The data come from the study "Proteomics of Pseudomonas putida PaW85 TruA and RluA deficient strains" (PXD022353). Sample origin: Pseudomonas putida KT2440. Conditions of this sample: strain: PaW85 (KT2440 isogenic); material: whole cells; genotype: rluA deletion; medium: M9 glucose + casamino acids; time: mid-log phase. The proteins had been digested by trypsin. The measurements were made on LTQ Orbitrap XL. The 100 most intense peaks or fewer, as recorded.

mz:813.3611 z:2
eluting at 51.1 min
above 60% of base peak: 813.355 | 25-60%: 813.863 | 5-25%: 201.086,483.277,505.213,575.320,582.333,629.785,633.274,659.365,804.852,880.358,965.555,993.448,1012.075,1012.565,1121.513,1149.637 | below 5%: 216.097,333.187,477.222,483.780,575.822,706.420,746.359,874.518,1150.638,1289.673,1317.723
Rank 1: (pyro)-QGQAHQISSEEDASR
Probability correct: 0.90
Modified residues: cyclisation to pyroglutamate on the N-terminus
Molecular formula: C64H100N22O28
Monoisotopic mass: 1624.7077 Da
Intensity explained: 65%
Cleavages seen: 5 of 14
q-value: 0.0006
Taxon: Pseudomonas putida
Observed mass: 1624.708 Da
Order not shown by the fragments: Q1-A4, S8-D12, A13-R15
Peak identities: 333.187 y3 | 477.222 a5 | 505.213 b5 | 629.785 y11(2+) | 633.274 b6 | 746.359 b7 | 804.852 precursor-17(2+) | 813.355 precursor(2+) | 813.863 precursor(2+) 13C | 880.358 y8 | 993.448 y9 | 1121.513 y10
Likely interfering peptide: AESQPVAKPAAAPAPSPASKPAAAPR/3 at m/z 813.44, with 201.086 b2 | 582.333 y6 | 965.555 y10 | 1149.637 y12 | 1317.723 y14